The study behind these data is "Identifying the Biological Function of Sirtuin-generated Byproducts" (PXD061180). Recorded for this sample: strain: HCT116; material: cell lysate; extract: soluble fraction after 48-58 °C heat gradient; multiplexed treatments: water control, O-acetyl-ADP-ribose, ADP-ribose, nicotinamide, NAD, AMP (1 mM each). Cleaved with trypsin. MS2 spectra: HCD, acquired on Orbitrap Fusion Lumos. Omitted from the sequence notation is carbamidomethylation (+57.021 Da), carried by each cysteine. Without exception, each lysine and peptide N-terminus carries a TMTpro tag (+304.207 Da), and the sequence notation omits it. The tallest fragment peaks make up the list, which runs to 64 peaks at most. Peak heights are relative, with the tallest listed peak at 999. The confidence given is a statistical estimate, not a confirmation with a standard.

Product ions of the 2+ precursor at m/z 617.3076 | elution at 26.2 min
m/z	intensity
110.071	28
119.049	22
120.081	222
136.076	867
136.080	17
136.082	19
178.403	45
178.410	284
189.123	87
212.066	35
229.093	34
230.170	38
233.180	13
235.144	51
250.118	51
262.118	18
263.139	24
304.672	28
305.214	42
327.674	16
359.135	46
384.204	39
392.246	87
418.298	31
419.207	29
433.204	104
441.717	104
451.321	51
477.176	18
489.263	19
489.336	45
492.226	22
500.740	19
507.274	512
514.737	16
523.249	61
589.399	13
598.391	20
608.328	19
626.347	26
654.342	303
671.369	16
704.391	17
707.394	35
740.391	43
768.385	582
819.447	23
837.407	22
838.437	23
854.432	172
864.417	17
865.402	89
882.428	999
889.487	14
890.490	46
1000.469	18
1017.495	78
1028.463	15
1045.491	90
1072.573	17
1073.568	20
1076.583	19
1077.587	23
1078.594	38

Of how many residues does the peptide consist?
Residue count: 8.

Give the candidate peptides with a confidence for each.
SDFNNYVA
Confidence: confident
Alternative assignments: none

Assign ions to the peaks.
120.081 is F immonium, 136.076 is Y immonium, 189.123 is y2, 229.093 is int(NN), 235.144 is int(YV-CO), 262.118 is int(FN), 263.139 is int(YV), 305.214 is intact tag, 392.246 is b1, 489.263 is b2-H2O, 507.274 is b2, 626.347 is a3, 654.342 is b3, 740.391 is a4, 768.385 is b4, 854.432 is a5, 864.417 is b5-H2O, 865.402 is b5-NH3, 882.428 is b5, 1017.495 is a6, 1028.463 is b6-NH3, 1045.491 is b6